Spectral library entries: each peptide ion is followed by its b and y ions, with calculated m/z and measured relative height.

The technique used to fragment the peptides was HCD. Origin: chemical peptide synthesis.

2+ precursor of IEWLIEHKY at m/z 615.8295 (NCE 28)
[182.081, 60] y1
[243.134, 600] b2
[310.176, 160] y2
[429.213, 350] b3
[447.235, 220] y3
[494.766, 550] y7++
[525.293, 40] b8++
[542.297, 160] b4
[559.287, 260] y8++
[576.278, 210] y4
[655.381, 20] b5
[689.362, 470] y5
[784.424, 30] b6
[802.446, 460] y6
[921.483, 30] b7
[988.525, 1000] y7
[1049.578, 20] b8
[1117.568, 260] y8

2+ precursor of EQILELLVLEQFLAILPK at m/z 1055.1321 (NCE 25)
[147.113, 80] y1
[244.166, 750] y2
[258.108, 170] b2
[357.250, 1000] y3
[371.193, 190] b3
[470.334, 150] y4
[484.277, 120] b4
[541.371, 330] y5
[613.319, 180] b5
[654.455, 110] y6
[726.403, 310] b6
[801.523, 140] y7
[839.487, 430] b7
[929.582, 260] y8
[938.556, 530] b8
[1051.640, 210] b9
[1058.625, 580] y9
[1171.708, 780] y10
[1180.682, 130] b10
[1270.777, 630] y11
[1308.741, 110] b11
[1383.861, 440] y12
[1455.809, 200] b12
[1496.945, 220] y13
[1568.893, 100] b13
[1625.988, 170] y14
[1639.931, 210] b14
[1739.072, 70] y15
[1852.156, 20] y16
[1866.099, 20] b16

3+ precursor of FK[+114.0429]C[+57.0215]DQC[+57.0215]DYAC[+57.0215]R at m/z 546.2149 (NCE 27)
[175.119, 100] y1
[285.129, 80] y4++
[333.139, 120] b4++
[335.150, 250] y2
[390.214, 150] b2
[397.169, 390] b5++
[406.187, 860] y3
[422.657, 150] y6++
[477.184, 80] b6++
[534.697, 100] b7++
[550.244, 110] b3
[569.250, 930] y4
[624.216, 90] y9++
[665.271, 190] b4
[684.277, 1000] y5
[745.284, 40] y10++
[793.330, 270] b5
[844.308, 470] y6
[953.360, 30] b6
[972.366, 30] y7
[1068.387, 110] b7

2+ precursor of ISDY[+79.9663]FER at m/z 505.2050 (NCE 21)
[175.119, 50] y1
[201.123, 250] b2
[304.162, 20] y2
[316.150, 20] b3
[405.147, 50] y5++
[448.663, 250] y6++
[451.230, 50] y3
[559.180, 30] b4
[694.260, 90] y4
[809.287, 580] y5
[896.319, 1000] y6

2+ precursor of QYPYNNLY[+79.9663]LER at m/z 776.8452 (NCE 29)
[175.119, 60] y1
[292.129, 120] b2
[304.162, 20] y2
[389.182, 20] b3
[417.246, 60] y3
[582.758, 20] y8++
[631.284, 1000] y9++
[660.275, 140] y4
[712.816, 80] y10++
[773.359, 100] y5
[887.402, 190] y6
[1001.445, 280] y7
[1164.509, 160] y8
[1261.561, 890] y9

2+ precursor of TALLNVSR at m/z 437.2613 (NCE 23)
[173.092, 660] b2
[175.119, 40] y1
[262.151, 90] y2
[286.176, 400] b3
[294.677, 10] y5++
[351.219, 380] y6++
[361.219, 90] y3
[386.737, 40] y7++
[399.260, 80] b4
[475.262, 700] y4
[513.303, 20] b5
[588.346, 840] y5
[612.372, 10] b6
[701.430, 1000] y6
[772.468, 80] y7

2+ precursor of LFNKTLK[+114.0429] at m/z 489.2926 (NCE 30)
[261.160, 780] b2
[374.240, 200] y2
[375.203, 40] b3
[475.287, 200] y3
[503.298, 60] b4
[603.382, 270] y4
[604.345, 170] b5
[717.429, 1000] b6
[864.494, 440] y6

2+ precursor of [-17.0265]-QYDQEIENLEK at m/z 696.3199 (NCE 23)
[147.113, 190] y1
[275.103, 120] b2
[276.155, 220] y2
[373.208, 20] y6++
[389.239, 130] y3
[390.130, 300] b3
[501.759, 110] y8++
[503.282, 350] y4
[518.188, 330] b4
[559.272, 80] y9++
[632.325, 1000] y5
[647.231, 780] b5
[745.409, 790] y6
[760.315, 190] b6
[874.452, 540] y7
[889.357, 50] b7
[1002.510, 60] y8
[1116.484, 130] b9

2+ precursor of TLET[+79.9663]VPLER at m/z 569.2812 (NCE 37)
[175.119, 190] y1
[215.139, 310] b2
[257.653, 130] y4++
[304.162, 30] y2
[344.182, 20] b3
[417.246, 60] y3
[514.298, 1000] y4
[613.367, 180] y5
[923.423, 10] y7